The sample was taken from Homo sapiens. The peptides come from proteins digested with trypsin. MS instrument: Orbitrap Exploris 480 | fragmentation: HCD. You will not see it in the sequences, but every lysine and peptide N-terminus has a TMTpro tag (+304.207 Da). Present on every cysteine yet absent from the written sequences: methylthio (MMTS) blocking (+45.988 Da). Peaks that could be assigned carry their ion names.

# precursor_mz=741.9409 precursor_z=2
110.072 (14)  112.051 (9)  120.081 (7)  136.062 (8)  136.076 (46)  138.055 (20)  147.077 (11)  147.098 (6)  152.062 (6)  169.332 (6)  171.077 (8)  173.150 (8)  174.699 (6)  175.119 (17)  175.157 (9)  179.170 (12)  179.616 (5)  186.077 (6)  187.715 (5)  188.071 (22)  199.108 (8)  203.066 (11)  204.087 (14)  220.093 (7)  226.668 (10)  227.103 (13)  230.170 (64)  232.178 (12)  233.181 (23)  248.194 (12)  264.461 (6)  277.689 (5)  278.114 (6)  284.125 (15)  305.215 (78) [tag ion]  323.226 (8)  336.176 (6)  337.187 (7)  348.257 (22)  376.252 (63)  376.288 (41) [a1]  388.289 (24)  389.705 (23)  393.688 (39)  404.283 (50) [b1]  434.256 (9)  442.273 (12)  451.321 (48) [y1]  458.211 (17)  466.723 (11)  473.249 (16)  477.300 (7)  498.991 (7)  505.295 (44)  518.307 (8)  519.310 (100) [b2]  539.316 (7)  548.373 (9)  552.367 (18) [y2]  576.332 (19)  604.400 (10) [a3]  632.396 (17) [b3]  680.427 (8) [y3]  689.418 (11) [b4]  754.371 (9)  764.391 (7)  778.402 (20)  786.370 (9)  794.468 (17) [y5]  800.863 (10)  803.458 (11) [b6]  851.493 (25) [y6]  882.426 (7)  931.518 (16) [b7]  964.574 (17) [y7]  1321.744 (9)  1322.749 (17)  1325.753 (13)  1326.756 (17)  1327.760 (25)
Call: VDIGGGQTK (confidence 99%)
Chemical formula: C52[13C]14H113N13[15N]4O20
Matched intensity: 33%
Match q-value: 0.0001
From protein: Endoplasmic reticulum chaperone BiP (HSPA5, P11021)
Protein positions: 130-138
Observed mass: 1481.867 Da
Order not fixed by the main ion series: none